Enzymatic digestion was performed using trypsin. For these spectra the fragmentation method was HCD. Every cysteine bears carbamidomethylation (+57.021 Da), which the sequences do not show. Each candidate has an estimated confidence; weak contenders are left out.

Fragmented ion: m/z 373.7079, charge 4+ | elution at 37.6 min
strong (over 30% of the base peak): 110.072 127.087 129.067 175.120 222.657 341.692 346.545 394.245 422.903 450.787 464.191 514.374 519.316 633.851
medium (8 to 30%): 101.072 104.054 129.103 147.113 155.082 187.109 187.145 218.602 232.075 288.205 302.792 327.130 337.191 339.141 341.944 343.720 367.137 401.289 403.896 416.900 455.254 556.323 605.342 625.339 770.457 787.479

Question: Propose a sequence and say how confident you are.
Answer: AGPGGDHITLELRR, 99%

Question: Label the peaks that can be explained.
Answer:
633.851	y11^2
222.657	y3^2
422.903	y11^3
394.245	y6^2
175.120	y1
519.316	y8^2
450.787	y7^2
110.072	imm H
127.087	int(GP-CO)
346.545	y8^3
341.692	y12^4
129.067	b2
464.191	int(PGGDH)
455.254	y12^3
341.944	y12^4 M+1
101.072	a2
155.082	int(GP)
367.137	int(GGDH)
327.130	int(PGGD)
625.339	y11-NH3^2
770.457	y6-NH3
556.323	y4-NH3
605.342	y10^2
787.479	y6
343.720	y5^2
403.896	y10^3